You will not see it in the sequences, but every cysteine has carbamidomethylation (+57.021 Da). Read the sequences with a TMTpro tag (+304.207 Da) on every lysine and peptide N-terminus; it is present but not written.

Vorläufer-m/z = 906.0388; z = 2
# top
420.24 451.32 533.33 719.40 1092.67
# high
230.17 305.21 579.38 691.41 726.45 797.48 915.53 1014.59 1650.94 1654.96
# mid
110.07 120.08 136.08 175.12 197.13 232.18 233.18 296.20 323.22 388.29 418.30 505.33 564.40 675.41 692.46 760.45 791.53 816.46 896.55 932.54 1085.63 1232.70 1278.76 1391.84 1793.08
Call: DLWPVVAFQK
Estimated confidence: near certain
Modified residues: only the fixed ones
Matched intensity: 74%
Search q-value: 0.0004
Stretches of unproven order: none
Marked peaks: F immonium = 120.08, internal PV = 197.13, internal PVV = 296.20, whole tag = 305.21, b_1 = 420.24, y_1 = 451.32, a_2 = 505.33, b_2 = 533.33, y_2 = 579.38, a_3 = 691.41, b_3 = 719.40, y_3 = 726.45, y_4 = 797.48, b_4 = 816.46, y_5 = 896.55, b_5 = 915.53, b_6 = 1014.59, b_7 = 1085.63, y_7 = 1092.67, b_8 = 1232.70, y_8 = 1278.76, y_9 = 1391.84

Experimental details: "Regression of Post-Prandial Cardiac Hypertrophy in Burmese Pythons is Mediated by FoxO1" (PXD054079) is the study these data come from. Material from Python bivittatus was analysed. Conditions of this sample: material: heart ventricle tissue; mixed: pooled feeding timepoints (TMT multiplex). Proteins were digested with trypsin. Tandem mass spectra were obtained on Q Exactive HF-X. Note that fragments of known charge are reported as if singly charged.